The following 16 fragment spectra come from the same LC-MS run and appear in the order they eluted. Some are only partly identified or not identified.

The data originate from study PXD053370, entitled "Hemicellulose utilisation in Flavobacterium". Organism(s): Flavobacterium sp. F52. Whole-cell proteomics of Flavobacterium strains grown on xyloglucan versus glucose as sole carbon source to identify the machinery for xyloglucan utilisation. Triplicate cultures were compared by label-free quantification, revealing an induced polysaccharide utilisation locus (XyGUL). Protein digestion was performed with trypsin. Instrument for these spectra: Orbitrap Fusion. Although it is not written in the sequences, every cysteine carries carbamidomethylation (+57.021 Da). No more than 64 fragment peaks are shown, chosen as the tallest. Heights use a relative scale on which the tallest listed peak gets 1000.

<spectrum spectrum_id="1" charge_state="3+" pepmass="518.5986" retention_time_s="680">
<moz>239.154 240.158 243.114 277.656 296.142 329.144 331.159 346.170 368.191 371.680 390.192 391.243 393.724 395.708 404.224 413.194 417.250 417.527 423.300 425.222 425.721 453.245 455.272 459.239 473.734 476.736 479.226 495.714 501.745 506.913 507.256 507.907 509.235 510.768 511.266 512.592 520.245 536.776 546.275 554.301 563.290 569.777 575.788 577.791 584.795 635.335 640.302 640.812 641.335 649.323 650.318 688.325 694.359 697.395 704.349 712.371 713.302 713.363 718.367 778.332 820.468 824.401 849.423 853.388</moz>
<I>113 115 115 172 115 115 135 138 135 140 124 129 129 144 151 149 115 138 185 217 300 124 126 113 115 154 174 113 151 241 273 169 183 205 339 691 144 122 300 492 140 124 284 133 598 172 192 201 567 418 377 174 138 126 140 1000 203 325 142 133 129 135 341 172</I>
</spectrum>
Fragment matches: 239.154 b2-H2O+, 277.656 y4++, 368.191 b3-H2O+, 413.194 b7-NH3++, 417.250 y3+, 425.222 y7++, 511.266 y9++, 512.592 p-H2O+++, 554.301 y4+, 575.788 y10-H2O++, 584.795 y10++, 640.302 y11-H2O++, 640.812 y11-NH3++, 641.335 y5+, 649.323 y11++, 688.325 b6-NH3+, 694.359 y6-H2O+, 704.349 y12-H2O++, 712.371 y6+, 713.363 y12++, 824.401 b7-H2O+, 849.423 y7+
Leading candidate: QKEFTAHASHELR
Confidence: 0.99
PTMs: none
Calculated monoisotopic mass: 1552.7746 Da
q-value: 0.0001
Measured neutral mass: 1552.774 Da
Order not shown by the fragments: T5-A6, E11-R13

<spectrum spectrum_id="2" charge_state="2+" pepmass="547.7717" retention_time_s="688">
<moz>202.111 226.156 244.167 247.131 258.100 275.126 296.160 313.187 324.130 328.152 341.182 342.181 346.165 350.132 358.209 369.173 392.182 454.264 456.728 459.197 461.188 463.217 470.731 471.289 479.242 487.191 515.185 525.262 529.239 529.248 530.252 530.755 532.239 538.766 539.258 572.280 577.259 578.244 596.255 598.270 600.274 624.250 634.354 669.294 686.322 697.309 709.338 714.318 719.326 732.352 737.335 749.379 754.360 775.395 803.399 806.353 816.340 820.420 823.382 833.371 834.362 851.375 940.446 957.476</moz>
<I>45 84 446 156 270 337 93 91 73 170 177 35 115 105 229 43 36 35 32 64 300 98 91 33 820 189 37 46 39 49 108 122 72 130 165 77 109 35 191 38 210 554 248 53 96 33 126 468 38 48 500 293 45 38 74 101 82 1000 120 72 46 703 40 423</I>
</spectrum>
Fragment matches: 226.156 y2-H2O+, 244.167 y2+, 247.131 a2+, 275.126 b2+, 324.130 int HAD, 328.152 b3-H2O+, 341.182 y3-NH3+, 346.165 b3+, 350.132 int ADY, 358.209 y3+, 369.173 b6++, 392.182 int DYL, 454.264 y4-NH3+, 461.188 b4+, 463.217 int ADYL, 470.731 y8-NH3++, 471.289 y4+, 479.242 y8++, 487.191 int HADY, 538.766 p-H2O++, 539.258 p-NH3++, 596.255 a5+, 624.250 b5+, 634.354 y5+, 709.338 a6+, 719.326 b6-H2O+, 732.352 y6-NH3+, 737.335 b6+, 749.379 y6+, 803.399 y7-NH3+, 820.420 y7+, 823.382 a7+, 833.371 b7-H2O+, 834.362 b7-NH3+, 851.375 b7+, 940.446 y8-NH3+, 957.476 y8+
Leading candidate: HHADYLNPK
Confidence: 0.99
PTMs: none
Calculated monoisotopic mass: 1093.5305 Da
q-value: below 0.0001
Measured neutral mass: 1093.529 Da
Order not shown by the fragments: P8-K9

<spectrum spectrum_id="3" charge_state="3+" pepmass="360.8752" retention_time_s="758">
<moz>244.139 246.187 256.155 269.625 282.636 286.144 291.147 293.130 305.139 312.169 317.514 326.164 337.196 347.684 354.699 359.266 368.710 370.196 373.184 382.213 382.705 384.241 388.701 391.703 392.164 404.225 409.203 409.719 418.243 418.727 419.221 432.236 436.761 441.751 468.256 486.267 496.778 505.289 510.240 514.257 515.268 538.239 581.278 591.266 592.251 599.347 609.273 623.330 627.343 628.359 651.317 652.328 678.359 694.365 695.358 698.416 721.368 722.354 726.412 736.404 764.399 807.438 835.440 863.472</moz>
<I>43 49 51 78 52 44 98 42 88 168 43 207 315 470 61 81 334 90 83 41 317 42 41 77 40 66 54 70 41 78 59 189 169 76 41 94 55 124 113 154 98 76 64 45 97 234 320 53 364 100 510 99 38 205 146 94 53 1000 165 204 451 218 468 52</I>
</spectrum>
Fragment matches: 305.139 b5++, 337.196 y8+++, 359.266 y3+, 436.761 y7++, 496.778 y8-NH3++, 505.289 y8++, 514.257 int DREL, 581.278 a5+, 591.266 b5-H2O+, 592.251 b5-NH3+, 609.273 b5+, 694.365 a6+, 722.354 b6+, 835.440 b7+
Leading candidate: AHDRELIVK
Confidence: 0.98
PTMs: none
Calculated monoisotopic mass: 1079.6087 Da
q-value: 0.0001
Measured neutral mass: 1079.604 Da
Order not shown by the fragments: D3-E5, V8-K9

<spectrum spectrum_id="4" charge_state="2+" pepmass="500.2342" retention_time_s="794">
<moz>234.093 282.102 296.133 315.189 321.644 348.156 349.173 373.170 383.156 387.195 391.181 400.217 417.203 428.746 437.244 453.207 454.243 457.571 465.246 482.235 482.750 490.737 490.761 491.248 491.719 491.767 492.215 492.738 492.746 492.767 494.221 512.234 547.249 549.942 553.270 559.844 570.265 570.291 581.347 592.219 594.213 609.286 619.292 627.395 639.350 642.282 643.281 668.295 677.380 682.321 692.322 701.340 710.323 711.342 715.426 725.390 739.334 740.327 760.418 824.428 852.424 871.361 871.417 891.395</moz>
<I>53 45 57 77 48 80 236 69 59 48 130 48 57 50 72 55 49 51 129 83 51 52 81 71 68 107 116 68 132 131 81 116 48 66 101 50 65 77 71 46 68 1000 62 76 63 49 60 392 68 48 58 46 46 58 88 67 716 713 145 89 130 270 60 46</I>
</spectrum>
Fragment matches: 348.156 int PYS, 349.173 y3+, 373.170 b3-H2O+, 391.181 b3+, 491.719 p-NH3++, 494.221 y4-H2O+, 512.234 y4+, 609.286 y5+, 740.327 y6+, 871.361 y7+
Leading candidate: KMMPYSDK
Confidence: 0.99
PTMs: none
Calculated monoisotopic mass: 998.4565 Da
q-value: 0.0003
Measured neutral mass: 998.454 Da
Order not shown by the fragments: S6-K8

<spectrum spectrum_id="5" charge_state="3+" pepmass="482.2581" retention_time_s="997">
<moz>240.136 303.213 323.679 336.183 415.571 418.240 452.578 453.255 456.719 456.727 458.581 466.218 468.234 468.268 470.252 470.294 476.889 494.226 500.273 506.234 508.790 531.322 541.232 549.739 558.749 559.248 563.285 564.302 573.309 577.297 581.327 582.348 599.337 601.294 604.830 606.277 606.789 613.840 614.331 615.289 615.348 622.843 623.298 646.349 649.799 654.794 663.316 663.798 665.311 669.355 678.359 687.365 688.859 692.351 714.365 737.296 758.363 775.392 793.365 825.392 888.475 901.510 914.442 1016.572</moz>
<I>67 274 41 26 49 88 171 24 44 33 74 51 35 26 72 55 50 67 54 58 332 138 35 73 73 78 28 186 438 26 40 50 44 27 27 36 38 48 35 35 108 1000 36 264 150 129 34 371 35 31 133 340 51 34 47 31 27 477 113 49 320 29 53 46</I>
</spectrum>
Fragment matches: 303.213 y2+, 323.679 y5++, 418.240 y3+, 458.581 y11+++, 470.294 int VEKI, 500.273 y8-NH3++, 508.790 y8++, 531.322 y4+, 564.302 y9-H2O++, 573.309 y9++, 613.840 y10-H2O++, 614.331 y10-NH3++, 622.843 y10++, 646.349 y5+, 678.359 y11-H2O++, 687.365 y11++, 758.363 y6-NH3+, 775.392 y6+, 888.475 y7+, 914.442 b8+, 1016.572 y8+
Leading candidate: AEVEKIEDIDKR
Confidence: 0.99
PTMs: none
Calculated monoisotopic mass: 1443.7569 Da
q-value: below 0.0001
Measured neutral mass: 1443.752 Da
Order not shown by the fragments: K11-R12

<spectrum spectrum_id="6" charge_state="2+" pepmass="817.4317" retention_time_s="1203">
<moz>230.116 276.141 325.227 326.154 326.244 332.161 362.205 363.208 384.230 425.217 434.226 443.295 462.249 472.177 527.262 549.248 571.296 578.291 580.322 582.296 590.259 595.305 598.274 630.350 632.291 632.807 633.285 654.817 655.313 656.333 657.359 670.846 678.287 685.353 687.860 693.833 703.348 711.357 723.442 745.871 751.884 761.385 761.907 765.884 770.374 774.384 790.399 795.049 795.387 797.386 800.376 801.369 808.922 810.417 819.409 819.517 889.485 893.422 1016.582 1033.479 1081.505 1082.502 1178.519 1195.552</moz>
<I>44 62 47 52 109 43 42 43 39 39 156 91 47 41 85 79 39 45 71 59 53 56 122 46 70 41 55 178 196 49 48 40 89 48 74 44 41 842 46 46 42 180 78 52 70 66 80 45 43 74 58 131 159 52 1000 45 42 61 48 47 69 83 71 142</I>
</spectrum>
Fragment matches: 326.244 b3+, 434.226 y4+, 549.248 y5+, 598.274 y11++, 654.817 y12++, 655.313 y12++ M+1, 670.846 b13-H2O++, 678.287 y6+, 711.357 y13++, 723.442 b7-H2O+, 751.884 y14-H2O++, 808.922 p-NH3++, 893.422 y8+, 1081.505 y10+, 1082.502 y10+ M+1, 1178.519 y11-NH3+, 1195.552 y11+
Leading candidate: LVLLNSTSKEDSAEK
Confidence: 0.99
PTMs: none
Calculated monoisotopic mass: 1632.8570 Da
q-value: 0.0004
Measured neutral mass: 1632.849 Da
Order not shown by the fragments: L1-V2, S6-T7, S8-K9, S12-K15

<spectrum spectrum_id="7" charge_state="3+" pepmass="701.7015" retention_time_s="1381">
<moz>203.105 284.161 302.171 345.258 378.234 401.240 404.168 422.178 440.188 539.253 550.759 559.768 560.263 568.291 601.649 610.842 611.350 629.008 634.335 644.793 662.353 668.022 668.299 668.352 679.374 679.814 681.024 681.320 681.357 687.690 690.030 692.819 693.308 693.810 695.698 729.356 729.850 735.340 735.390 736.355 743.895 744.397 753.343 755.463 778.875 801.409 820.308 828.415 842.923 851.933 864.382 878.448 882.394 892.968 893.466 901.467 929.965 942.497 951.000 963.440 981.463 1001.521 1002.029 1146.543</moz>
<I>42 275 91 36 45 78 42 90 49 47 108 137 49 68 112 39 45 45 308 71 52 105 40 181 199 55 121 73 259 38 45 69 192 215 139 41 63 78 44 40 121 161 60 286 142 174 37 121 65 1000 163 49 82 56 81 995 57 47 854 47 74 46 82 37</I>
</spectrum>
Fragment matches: 203.105 b2+, 284.161 b3-H2O+, 302.171 b3+, 378.234 y7++, 401.240 b4+, 610.842 y11++, 634.335 y17+++, 668.022 y18+++, 668.352 y18+++ M+1, 679.374 y12++, 695.698 p-H2O+++, 743.895 y13++, 744.397 y13++ M+1, 755.463 y7+, 801.409 y14++, 842.923 y15-H2O++, 851.933 y15++, 901.467 y16++, 951.000 y17++, 1001.521 y18++, 1002.029 y18++ M+1
Leading candidate: TTVVTDEHSYSKPELAVVK
Confidence: 0.99
PTMs: none
Calculated monoisotopic mass: 2102.0895 Da
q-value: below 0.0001
Measured neutral mass: 2102.083 Da
Order not shown by the fragments: S9-K12, P13-K19

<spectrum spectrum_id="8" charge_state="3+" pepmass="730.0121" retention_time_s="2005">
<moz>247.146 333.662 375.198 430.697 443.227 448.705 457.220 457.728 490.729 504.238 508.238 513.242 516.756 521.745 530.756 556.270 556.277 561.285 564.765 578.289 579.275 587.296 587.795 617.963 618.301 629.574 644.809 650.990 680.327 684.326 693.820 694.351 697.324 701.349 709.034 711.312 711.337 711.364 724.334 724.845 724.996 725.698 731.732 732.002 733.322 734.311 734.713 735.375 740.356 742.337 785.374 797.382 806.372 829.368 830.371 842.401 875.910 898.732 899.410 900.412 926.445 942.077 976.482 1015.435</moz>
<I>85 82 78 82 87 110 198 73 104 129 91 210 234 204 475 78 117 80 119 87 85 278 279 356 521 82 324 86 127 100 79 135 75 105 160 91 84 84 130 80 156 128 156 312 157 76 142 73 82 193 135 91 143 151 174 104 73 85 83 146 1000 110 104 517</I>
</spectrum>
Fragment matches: 333.662 b6-H2O++, 448.705 b8-NH3++, 457.220 b8++, 521.745 b9-H2O++, 530.756 b9++, 556.277 y4+, 564.765 y10++, 578.289 b10-H2O++, 587.296 b10++, 587.795 b10++ M+1, 644.809 b11++, 680.327 b12++, 684.326 b6+, 724.334 p-NH3+++, 742.337 y6+, 785.374 b7+, 829.368 y7+, 900.412 y8+, 1015.435 y9+
Leading candidate: HKTDTTTQFIDASGEDFFK
Confidence: 0.99
PTMs: none
Calculated monoisotopic mass: 2187.0120 Da
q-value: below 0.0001
Measured neutral mass: 2187.014 Da
Order not shown by the fragments: H1-T6, G14-E15, D16-K19

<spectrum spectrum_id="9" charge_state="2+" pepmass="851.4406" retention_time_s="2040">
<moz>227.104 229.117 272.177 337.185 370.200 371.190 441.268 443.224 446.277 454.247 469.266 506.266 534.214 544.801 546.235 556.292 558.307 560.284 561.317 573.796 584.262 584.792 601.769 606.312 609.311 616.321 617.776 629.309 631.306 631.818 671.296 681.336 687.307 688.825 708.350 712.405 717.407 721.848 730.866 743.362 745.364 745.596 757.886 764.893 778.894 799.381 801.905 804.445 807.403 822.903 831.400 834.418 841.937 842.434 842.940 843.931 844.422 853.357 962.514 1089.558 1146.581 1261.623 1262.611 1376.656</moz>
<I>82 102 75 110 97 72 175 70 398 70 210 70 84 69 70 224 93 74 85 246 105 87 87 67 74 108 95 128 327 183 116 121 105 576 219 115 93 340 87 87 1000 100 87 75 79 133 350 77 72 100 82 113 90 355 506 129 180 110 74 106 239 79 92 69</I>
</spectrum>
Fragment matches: 229.117 int ID, 441.268 b4+, 446.277 y3+, 556.292 b5+, 573.796 y10++, 631.306 y11++, 688.825 y12++, 717.407 y5+, 721.848 b13++, 745.364 y13++, 799.381 b8+, 801.905 y14++, 804.445 y6+, 842.434 p-H2O++, 842.940 p-NH3++, 1089.558 y9+, 1146.581 y10+, 1261.623 y11+, 1376.656 y12+
Leading candidate: VLIDDGGEVSRDWLK
Confidence: 0.99
PTMs: none
Calculated monoisotopic mass: 1700.8733 Da
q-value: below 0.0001
Measured neutral mass: 1700.867 Da
Order not shown by the fragments: G7-E8, R11-D12, L14-K15

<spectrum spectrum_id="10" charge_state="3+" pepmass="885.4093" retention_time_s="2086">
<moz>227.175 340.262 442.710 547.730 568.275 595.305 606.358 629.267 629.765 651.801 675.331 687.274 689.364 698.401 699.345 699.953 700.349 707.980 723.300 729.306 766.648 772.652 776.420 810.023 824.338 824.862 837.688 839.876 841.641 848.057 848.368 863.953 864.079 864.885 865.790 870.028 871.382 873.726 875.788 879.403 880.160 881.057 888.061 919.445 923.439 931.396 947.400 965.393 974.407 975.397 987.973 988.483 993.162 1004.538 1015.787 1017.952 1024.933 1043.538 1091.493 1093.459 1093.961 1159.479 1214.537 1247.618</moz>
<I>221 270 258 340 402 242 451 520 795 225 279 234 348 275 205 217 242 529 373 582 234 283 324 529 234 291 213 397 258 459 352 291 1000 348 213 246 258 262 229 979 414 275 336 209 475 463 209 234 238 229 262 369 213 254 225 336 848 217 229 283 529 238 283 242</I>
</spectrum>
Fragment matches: 227.175 b2+, 340.262 b3+, 547.730 y9++, 606.358 b5+, 629.267 y10++, 629.765 y10++ M+1, 699.345 b12++, 776.420 b7-H2O+, 810.023 y20+++, 824.862 y13++, 864.079 p-CH4SO+++, 879.403 p-H2O+++, 947.400 y8+, 965.393 y16-H2O++, 974.407 y16++, 1024.933 y17++, 1093.459 y18++, 1093.961 y18++ M+1, 1214.537 y20++
Leading candidate: LILEHTSPDYIDYFHQM[Oxidation]SASDR
Confidence: 0.90
PTMs: oxidation on M17
Calculated monoisotopic mass: 2653.2119 Da
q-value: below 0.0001
Measured neutral mass: 2653.206 Da
Order not shown by the fragments: S7-D9, Y10-D12, H15-R22

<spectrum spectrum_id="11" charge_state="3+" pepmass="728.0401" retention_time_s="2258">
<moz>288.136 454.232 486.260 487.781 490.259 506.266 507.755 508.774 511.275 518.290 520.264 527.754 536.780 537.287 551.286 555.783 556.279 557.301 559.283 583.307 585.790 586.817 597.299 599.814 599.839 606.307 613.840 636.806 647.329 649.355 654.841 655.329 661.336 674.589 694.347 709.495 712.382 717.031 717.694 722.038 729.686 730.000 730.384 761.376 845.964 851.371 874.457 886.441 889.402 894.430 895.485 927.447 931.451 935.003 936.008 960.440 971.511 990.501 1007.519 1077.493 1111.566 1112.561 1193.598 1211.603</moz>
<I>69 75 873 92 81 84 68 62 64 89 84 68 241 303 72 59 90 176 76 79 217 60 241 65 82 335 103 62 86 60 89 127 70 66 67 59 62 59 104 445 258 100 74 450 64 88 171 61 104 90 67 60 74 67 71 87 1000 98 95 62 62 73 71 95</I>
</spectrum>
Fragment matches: 288.136 b3+, 486.260 y8++, 518.290 y4+, 520.264 b10++, 536.780 y9++, 555.783 b11++, 597.299 b12-H2O++, 606.307 b12++, 647.329 y5+, 722.038 p-H2O+++, 761.376 y6+, 874.457 y7+, 971.511 y8+, 1193.598 b12-H2O+, 1211.603 b12+
Leading candidate: MGVVLSHDSLATPINEITER
Confidence: 0.90
PTMs: none
Calculated monoisotopic mass: 2181.1100 Da
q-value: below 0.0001
Measured neutral mass: 2181.098 Da
Order not shown by the fragments: M1-V3, V4-L10, I17-R20

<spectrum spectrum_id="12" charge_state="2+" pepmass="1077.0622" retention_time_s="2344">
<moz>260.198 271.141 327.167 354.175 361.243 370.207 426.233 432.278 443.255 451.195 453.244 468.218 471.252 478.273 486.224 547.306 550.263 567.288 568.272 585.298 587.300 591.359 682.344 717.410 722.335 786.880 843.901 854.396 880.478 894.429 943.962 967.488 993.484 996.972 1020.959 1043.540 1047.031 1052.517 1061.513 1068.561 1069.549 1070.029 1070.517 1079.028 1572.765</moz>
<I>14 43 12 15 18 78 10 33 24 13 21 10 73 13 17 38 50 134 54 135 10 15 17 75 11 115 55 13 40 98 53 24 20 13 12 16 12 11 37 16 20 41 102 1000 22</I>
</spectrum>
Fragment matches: 478.273 b4+, 591.359 b5+, 1068.561 p-NH3++
Leading candidate: HINILSLNVSESEIENVSR
Confidence: 0.60
Lower-ranked matches: another sequence or form (confidence 0.40)
Measured neutral mass: 2152.110 Da

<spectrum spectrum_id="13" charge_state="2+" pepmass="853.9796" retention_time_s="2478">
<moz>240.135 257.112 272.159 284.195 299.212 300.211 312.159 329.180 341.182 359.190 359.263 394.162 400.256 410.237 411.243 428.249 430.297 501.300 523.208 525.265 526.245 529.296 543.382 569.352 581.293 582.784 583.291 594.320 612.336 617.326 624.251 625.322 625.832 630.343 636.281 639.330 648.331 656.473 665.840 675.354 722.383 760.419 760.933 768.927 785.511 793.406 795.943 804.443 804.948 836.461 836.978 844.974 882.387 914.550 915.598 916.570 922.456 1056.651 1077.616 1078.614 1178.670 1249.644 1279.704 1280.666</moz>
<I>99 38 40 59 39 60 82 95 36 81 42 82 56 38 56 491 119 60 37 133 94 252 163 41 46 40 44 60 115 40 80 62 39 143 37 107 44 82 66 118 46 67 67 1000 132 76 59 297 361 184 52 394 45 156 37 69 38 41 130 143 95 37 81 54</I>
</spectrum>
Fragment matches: 284.195 int LAV, 299.212 b3+, 329.180 int AKE, 341.182 int KET-H2O, 359.190 int KET, 359.263 y3+, 394.162 int TYE, 400.256 a4+, 410.237 b4-H2O+, 428.249 b4+, 430.297 y4+, 501.300 a5+, 526.245 b9++, 529.296 b5+, 543.382 y5+, 582.784 b10++, 583.291 b10++ M+1, 612.336 b6-H2O+, 630.343 b6+, 639.330 b11++, 656.473 y6+, 665.840 b12-H2O++, 760.419 y13-NH3++, 768.927 y13++, 785.511 y7+, 793.406 b7+, 795.943 y14-NH3++, 804.443 y14++, 804.948 y14++ M+1, 844.974 p-H2O++, 914.550 y8+, 922.456 b8+, 1077.616 y9+, 1078.614 y9+ M+1, 1178.670 y10+, 1279.704 y11+
Leading candidate: VAKETTYEEILAVLK
Confidence: 0.99
PTMs: none
Calculated monoisotopic mass: 1705.9502 Da
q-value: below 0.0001
Measured neutral mass: 1705.945 Da
Order not shown by the fragments: V13-K15

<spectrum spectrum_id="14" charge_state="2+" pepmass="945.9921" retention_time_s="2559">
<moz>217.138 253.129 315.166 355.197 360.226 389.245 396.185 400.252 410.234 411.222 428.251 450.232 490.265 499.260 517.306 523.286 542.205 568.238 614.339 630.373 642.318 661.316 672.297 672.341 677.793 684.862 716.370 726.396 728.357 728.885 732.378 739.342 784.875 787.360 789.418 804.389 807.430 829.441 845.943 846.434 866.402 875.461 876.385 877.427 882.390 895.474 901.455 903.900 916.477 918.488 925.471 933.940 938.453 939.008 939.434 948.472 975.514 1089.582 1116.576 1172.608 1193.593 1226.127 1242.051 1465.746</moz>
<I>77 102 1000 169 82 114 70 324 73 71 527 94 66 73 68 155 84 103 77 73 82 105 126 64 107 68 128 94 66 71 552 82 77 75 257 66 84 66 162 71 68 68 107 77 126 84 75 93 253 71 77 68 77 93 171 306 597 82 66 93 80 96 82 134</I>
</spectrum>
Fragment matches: 315.166 b3+, 389.245 y3+, 411.222 b4-NH3+, 428.251 b4+, 661.316 y6-NH3+, 732.378 y13++, 845.943 y15++, 895.474 y16++, 916.477 b8+, 975.514 y9+
Leading candidate: TVNLPDYIPLSMSAIEK
Confidence: 0.90
PTMs: none
Calculated monoisotopic mass: 1889.9809 Da
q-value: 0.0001
Measured neutral mass: 1889.970 Da
Order not shown by the fragments: P5-I8, P9-A14, I15-K17

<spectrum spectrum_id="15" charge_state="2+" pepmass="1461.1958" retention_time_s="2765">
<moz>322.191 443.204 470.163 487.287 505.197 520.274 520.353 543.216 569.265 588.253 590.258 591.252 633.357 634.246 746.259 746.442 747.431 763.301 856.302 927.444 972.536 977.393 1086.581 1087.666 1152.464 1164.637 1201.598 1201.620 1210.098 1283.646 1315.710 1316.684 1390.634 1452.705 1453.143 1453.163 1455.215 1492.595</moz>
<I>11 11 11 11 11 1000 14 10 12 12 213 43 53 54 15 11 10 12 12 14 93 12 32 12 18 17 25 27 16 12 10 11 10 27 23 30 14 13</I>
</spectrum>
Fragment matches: 505.197 b4+, 520.274 y4+, 633.357 y5+, 634.246 b5+, 746.259 b6-NH3+, 746.442 y6+, 972.536 y8+, 1086.581 y9+, 1152.464 b9+, 1201.620 y10+
Leading candidate: NDQFEEQNFLNEVLDNPELIPEFK
Confidence: 0.90
PTMs: none
Calculated monoisotopic mass: 2920.3767 Da
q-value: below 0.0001
Measured neutral mass: 2920.377 Da
Order not shown by the fragments: N1-F4, E6-F9, L10-L14, P17-E18, P21-K24

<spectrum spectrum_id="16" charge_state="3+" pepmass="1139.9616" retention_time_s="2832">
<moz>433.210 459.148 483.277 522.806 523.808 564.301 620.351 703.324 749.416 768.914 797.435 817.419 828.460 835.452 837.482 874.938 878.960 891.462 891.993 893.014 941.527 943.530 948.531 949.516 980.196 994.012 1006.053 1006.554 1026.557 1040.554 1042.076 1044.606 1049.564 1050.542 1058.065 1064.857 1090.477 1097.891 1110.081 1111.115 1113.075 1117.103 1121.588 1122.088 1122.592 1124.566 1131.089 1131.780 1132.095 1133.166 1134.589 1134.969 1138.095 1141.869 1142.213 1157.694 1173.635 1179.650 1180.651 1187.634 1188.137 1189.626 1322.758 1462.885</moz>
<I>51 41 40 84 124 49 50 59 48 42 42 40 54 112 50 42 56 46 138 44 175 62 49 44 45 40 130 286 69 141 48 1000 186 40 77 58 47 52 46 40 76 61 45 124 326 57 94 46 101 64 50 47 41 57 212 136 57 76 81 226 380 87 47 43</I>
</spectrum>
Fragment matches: 522.806 y10++, 620.351 b11++, 768.914 y14++, 835.452 b15++, 891.993 b16++, 941.527 b17++, 1006.053 b18++, 1006.554 b18++ M+1, 1040.554 b19-H2O++, 1044.606 y10+, 1049.564 b19++, 1122.088 b20-H2O++, 1122.592 b20-NH3++, 1131.089 b20++, 1138.095 y21-H2O++, 1157.694 y11+, 1187.634 b21++, 1188.137 b21++ M+1
Leading candidate: IILNSEVDKINSTLEIVESYLPPATIATFVK
Confidence: 0.90
PTMs: none
Calculated monoisotopic mass: 3416.8694 Da
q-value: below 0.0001
Measured neutral mass: 3416.863 Da
Order not shown by the fragments: I1-N11, S12-E15, P22-K31